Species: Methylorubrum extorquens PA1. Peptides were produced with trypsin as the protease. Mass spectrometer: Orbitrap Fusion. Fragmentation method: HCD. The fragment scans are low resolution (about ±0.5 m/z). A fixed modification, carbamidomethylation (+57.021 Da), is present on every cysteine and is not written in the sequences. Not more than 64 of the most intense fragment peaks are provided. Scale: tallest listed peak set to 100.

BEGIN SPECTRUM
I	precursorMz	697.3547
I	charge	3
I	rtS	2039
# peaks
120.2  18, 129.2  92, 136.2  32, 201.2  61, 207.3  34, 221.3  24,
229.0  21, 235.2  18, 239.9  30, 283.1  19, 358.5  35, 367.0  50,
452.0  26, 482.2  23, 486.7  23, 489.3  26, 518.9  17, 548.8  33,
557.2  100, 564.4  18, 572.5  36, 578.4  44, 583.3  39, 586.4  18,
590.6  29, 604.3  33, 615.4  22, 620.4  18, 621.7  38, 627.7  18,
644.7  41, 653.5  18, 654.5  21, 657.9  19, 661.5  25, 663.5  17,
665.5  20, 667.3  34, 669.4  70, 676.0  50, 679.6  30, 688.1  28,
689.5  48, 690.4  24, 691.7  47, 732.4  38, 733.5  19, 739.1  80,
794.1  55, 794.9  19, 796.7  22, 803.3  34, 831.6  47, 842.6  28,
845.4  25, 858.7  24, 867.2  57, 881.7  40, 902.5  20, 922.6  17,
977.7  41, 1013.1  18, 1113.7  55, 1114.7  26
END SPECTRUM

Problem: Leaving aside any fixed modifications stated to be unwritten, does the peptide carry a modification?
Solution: No modifications to list.

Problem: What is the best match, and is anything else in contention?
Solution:
#1 DIEKQVTYPNAVKDEQGR [0.99]

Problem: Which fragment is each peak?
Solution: 557.2 [y10 2+], 739.1 [y13 2+], 201.2 [a2], 867.2 [y15 2+], 1113.7 [y10], 367.0 [y6 2+], 689.5 [y12 2+], 691.7 [precursor-H2O 3+], 831.6 [y7], 977.7 [b8], 732.4 [y6], 803.3 [y14 2+], 604.3 [y5], 136.2 [imm. Y], 1114.7 [y10 isotope], 452.0 [y8 2+], 489.3 [y4], 902.5 [y8], 733.5 [y6 isotope], 922.6 [y16-H2O 2+]

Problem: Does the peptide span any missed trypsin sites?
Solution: Total missed: 2 (after K4 and K13).

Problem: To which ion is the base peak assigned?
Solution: That peak, m/z 557.2, is y10 2+: the last 10 residues (PNAVKDEQGR), charge 2+.

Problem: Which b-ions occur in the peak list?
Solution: b8.

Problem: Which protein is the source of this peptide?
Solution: Inosine-5'-monophosphate dehydrogenase (guaB, A0A1S1P243), residues 208 to 225.